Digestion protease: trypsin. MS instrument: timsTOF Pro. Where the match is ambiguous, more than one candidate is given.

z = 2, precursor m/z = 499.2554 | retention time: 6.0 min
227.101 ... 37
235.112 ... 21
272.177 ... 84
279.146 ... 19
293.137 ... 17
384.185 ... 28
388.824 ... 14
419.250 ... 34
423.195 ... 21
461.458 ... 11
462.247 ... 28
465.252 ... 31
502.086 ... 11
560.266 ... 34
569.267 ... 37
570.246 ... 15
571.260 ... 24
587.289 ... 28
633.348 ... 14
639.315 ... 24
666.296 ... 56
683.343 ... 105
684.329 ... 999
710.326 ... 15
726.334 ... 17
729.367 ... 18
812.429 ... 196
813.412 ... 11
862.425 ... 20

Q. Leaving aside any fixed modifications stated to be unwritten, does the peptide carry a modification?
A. Yes; deamidation on Q5.

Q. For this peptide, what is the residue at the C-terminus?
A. R, that is, arginine.

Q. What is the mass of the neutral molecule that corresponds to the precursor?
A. It comes to 996.496 Da, via (m/z − 1.00728) × 2.

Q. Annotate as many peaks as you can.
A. 272.177 = y2 | 587.289 = y5 | 684.329 = y6 | 812.429 = y7 | 726.334 = b7 | 384.185 = y3-NH3 | 569.267 = y5-H2O | 570.246 = y5-NH3 | 227.101 = PQ(+0.98) internal

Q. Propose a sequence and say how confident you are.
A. GQKPQ(+0.98)GEPR
P(correct): 0.90

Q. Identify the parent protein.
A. DUF4136 domain-containing protein (CCNA_00124, A0A0H3C597), residues 166 to 174.

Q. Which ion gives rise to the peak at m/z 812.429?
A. The peak at m/z 812.429 belongs to y7, i.e. the last 7 residues (KPQGEPR), charge 1+.

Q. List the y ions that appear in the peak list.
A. y2, y5, y6 and y7.